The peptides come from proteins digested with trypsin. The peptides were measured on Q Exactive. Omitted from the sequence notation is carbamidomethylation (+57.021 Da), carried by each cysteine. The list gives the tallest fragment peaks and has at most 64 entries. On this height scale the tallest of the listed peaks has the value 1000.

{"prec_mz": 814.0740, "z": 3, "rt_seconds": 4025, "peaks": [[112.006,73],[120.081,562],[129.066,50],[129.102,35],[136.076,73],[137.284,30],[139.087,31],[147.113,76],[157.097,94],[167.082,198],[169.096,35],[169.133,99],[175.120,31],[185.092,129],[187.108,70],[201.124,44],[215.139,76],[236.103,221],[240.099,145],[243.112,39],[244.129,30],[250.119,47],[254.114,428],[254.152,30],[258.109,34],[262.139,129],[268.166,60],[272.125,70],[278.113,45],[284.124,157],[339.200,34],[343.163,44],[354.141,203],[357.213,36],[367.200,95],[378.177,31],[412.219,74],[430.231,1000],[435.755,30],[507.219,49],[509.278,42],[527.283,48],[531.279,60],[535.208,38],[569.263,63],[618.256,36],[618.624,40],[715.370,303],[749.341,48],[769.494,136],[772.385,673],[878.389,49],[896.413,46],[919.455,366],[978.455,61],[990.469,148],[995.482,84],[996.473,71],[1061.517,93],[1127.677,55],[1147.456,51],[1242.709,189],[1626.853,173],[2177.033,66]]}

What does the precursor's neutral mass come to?
With 1.00728 as the proton mass, (m/z − 1.00728) × 3 = 2439.200 Da.

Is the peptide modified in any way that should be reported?
Nope.

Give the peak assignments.
147.113 -> y1 +K, 262.139 -> y2 +D, 430.231 -> y4 +PA, 531.279 -> y5 +T, 715.370 -> y7 +PS, 772.385 -> y8 +G, 919.455 -> y9 +F, 1061.517 -> y11 +AA, 258.109 -> b2 +EQ, 535.208 -> b4 +NY, 749.341 -> b6 +TL, 896.413 -> b7 +F, 995.482 -> b8 +V, 129.102 -> y1-H2O, 244.129 -> y2-H2O, 412.219 -> y4-H2O, 378.177 -> y8-NH3^2, 240.099 -> b2-H2O, 354.141 -> b3-H2O, 618.256 -> b5-H2O, 978.455 -> b8-NH3, 507.219 -> a4, 157.097 -> int(PS-CO), 167.082 -> int(PS-H2O), 169.096 -> int(PA), 185.092 -> int(PS), 201.124 -> int(SI), 215.139 -> int(TL), 250.119 -> int(NY-CO), 254.114 -> int(PSS-H2O), 272.125 -> int(PSS), 278.113 -> int(NY), 284.124 -> int(PAD), 343.163 -> int(GPST), 527.283 -> int(PSSIAA), 120.081 -> Imm-F, 136.076 -> Imm-Y

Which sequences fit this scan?
1. EQNYTLFVPSSIAAFGPSTPADK: 0.99

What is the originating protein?
Threonine dehydrogenase (kbl, S6A928, Treponema pedis), residues 109 to 131.